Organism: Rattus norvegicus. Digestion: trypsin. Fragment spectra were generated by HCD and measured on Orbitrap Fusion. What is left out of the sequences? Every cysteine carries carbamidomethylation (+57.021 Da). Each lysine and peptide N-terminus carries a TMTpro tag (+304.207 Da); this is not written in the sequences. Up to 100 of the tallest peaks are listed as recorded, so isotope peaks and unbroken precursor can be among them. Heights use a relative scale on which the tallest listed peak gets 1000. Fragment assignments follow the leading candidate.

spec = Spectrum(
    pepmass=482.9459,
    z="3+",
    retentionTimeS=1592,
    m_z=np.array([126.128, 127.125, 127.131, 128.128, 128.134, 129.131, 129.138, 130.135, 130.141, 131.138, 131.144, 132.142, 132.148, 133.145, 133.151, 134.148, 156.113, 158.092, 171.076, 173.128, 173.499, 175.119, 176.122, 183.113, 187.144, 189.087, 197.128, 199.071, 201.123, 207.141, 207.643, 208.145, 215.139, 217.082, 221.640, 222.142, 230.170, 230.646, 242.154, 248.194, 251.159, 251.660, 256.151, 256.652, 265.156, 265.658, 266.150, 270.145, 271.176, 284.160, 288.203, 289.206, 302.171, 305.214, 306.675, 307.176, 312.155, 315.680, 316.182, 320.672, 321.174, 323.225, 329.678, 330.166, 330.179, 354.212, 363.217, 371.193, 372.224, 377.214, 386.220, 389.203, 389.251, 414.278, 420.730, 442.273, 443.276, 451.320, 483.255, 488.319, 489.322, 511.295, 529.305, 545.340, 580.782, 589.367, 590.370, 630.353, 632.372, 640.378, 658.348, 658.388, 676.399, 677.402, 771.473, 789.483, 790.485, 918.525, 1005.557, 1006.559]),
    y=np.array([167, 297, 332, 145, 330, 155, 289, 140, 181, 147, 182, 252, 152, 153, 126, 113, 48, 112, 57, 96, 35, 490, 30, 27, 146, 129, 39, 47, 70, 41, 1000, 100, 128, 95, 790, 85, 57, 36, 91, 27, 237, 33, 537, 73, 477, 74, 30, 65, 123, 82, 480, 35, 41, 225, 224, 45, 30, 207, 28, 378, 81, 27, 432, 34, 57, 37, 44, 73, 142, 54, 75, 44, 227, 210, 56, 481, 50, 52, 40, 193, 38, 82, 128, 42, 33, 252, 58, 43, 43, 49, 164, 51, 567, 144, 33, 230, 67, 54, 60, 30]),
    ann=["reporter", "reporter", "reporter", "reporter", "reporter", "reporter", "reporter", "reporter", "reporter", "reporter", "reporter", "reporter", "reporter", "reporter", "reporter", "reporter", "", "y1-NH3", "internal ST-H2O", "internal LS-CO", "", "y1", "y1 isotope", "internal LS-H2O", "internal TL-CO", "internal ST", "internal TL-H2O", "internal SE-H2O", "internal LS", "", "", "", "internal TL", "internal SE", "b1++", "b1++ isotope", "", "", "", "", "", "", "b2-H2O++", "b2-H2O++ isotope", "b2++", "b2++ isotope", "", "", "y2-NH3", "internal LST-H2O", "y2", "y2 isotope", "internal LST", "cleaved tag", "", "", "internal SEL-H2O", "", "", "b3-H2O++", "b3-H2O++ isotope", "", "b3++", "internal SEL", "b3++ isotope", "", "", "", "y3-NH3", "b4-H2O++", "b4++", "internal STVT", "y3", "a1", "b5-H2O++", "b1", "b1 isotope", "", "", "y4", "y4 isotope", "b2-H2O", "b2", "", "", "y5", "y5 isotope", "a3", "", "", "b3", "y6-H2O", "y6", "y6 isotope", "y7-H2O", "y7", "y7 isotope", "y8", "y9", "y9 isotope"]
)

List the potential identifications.
HSELSTVTLR - almost certain, 99%